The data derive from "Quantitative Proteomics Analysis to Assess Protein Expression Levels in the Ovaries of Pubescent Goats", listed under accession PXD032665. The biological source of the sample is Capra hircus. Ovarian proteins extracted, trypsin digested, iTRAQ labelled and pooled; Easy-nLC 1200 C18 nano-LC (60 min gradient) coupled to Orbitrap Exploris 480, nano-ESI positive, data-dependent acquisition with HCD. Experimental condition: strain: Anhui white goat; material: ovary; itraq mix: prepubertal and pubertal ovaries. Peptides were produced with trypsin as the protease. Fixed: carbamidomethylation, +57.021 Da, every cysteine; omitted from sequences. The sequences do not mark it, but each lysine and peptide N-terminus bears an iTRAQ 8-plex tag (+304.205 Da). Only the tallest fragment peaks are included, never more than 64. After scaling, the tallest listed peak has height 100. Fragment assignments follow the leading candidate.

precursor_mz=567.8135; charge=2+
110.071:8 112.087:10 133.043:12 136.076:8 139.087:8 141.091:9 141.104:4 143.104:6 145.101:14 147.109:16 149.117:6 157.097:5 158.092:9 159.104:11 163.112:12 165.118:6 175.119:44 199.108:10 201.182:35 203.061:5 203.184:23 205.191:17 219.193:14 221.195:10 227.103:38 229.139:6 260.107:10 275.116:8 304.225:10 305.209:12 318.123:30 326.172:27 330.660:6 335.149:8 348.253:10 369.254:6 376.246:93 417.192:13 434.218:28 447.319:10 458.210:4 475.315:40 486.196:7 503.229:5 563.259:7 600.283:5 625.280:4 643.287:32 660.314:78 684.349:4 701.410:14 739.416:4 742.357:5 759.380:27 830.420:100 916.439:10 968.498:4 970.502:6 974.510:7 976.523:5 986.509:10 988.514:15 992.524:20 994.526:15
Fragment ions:
175.12  y1 +R
335.15  y2 +C
434.22  y3 +V
563.26  y4 +E
660.31  y5 +P
330.66  y5++
759.38  y6 +V
376.25  b1 +A
475.32  b2 +V
701.41  b4 +PE
158.09  y1-NH3
318.12  y2-NH3
417.19  y3-NH3
643.29  y5-NH3
742.36  y6-NH3
348.25  a1
447.32  a2
199.11  PE-CO internal
227.10  PE internal
260.11  VC internal
326.17  VPE internal
112.09  Imm-R-NH3
133.04  Imm-C(cam)
Possible peptides:
1. AVPEVCR [almost certain, 99%]
Mods: only the fixed ones
Chemical formula: C41[13C]7H83N14[15N]O14S
Calculated monoisotopic mass: 1133.6170 Da
Mass error: -4.0 ppm
Matched intensity: 54%
Measured neutral mass: 1133.612 Da